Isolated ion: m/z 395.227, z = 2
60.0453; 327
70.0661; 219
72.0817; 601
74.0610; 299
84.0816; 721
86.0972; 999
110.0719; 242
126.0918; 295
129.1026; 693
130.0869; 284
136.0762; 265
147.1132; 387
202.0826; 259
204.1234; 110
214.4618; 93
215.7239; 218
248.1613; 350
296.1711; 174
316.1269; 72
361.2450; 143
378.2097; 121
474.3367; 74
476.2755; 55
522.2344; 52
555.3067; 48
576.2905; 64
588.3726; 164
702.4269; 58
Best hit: SNNLITK - 50%; alternatively SNNIITK - 50%
These differ only by I and L, which have the same mass.
Fragment matches for the first candidate: 60.05: a(1) | 74.06: immonium T | 84.08: immonium K-NH3 | 86.10: immonium L/I | 129.10: y(1)-H2O | 130.09: y(1)-NH3 | 147.11: y(1) | 202.08: b(2) | 248.16: y(2) | 316.13: b(3) | 361.25: y(3) | 588.37: y(5)

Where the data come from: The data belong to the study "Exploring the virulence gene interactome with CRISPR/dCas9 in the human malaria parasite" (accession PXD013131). Taxon: Plasmodium falciparum 3D7. Proteins were cut into peptides with trypsin. How were the spectra acquired? On Q Exactive HF-X, using HCD.